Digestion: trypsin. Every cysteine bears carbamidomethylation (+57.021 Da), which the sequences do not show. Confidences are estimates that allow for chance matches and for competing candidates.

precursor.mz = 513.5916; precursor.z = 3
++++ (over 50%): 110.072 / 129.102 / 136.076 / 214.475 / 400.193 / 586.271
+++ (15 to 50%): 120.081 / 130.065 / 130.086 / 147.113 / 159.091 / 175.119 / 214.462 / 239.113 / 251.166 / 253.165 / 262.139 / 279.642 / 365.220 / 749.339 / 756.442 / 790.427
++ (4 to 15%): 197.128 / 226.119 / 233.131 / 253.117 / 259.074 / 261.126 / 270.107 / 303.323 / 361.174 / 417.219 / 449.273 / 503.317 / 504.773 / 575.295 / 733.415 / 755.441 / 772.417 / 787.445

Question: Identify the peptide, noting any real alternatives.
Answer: RQDWYGTELKDK (very high, 99%)

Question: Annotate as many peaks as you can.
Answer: 136.08: imm(Y) | 400.19: b3 | 129.10: y1-H2O | 586.27: b4 | 159.09: imm(W) | 147.11: y1 | 790.43: y7 | 130.09: y1-NH3 | 262.14: y2 | 749.34: b5 | 503.32: y4 | 772.42: y7-H2O

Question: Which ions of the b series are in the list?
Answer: b3, b4 and b5.